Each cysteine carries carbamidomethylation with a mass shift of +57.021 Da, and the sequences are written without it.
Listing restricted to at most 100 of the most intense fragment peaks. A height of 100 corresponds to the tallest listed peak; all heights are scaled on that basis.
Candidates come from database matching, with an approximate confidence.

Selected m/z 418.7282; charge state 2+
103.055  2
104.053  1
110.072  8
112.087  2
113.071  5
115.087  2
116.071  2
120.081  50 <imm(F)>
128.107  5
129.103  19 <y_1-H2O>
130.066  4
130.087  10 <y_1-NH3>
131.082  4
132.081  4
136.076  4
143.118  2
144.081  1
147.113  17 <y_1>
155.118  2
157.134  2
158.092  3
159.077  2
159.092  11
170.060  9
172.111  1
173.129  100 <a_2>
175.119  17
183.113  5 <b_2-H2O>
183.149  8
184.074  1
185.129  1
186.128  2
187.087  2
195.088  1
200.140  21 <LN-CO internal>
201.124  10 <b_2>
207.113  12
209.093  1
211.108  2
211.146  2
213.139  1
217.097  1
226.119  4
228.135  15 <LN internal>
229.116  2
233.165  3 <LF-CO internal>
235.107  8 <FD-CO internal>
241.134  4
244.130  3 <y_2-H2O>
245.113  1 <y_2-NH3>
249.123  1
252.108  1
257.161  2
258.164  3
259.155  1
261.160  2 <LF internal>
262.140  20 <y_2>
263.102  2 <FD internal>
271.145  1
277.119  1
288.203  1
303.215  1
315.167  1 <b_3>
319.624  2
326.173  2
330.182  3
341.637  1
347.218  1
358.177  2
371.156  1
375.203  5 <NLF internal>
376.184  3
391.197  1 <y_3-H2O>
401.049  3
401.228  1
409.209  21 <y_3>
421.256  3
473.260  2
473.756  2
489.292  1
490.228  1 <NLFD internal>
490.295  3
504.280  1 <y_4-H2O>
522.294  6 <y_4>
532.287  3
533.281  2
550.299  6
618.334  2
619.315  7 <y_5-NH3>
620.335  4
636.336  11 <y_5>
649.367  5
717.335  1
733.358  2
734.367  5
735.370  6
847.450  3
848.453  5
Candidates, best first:
1. SLNLFDK: 0.98
PTMs: none
Chemical formula: C38H61N9O12
Precursor error: -2.5 ppm
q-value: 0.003
Protein: Iron-sulfur cluster biogenesis chaperone, mitochondrial (hsp70-5, Q7RVX2)
Position in protein: 640-646
Organism: Neurospora crassa
Precursor neutral mass: 835.442 Da
Order not shown by the fragments: S1-L2

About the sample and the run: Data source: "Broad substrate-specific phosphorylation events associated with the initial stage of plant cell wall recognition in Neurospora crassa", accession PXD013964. The sample originates from Neurospora crassa. Conditions of this sample: strain: FGSC 2489; genotype: wild type; medium: Vogel's salts, pre-grown on 2% sucrose; treatment: D-galacturonic acid + L-rhamnose; dose: 1 mM each; time: 2 minute. Peptides were generated by digestion with trypsin. Acquired on Q Exactive.